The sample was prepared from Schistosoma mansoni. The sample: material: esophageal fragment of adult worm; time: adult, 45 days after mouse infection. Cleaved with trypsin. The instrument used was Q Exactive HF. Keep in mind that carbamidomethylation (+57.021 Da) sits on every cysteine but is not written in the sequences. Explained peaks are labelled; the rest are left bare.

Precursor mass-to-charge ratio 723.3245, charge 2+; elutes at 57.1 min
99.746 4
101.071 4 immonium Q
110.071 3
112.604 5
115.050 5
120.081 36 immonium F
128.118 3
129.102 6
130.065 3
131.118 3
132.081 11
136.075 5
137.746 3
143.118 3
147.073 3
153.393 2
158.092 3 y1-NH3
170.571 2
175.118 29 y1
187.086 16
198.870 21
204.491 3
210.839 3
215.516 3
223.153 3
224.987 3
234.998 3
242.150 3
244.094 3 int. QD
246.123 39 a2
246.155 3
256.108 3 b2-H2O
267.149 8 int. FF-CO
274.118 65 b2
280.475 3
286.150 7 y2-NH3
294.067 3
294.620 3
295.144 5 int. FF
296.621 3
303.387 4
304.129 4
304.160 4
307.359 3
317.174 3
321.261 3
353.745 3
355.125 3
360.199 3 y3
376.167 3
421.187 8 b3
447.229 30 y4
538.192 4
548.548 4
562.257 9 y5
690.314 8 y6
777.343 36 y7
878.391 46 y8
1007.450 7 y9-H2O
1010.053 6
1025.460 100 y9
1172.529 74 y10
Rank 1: SWFFTSQDSGQR (confidence 99%)
Precursor mass error: -1.9 ppm
Protein match: Translocation associated membrane protein,putative (G4LUW4)
Protein positions: 332-343
Organism: Schistosoma mansoni
Observed mass: 1444.634 Da
Stretches of unproven order: S1-W2, G10-Q11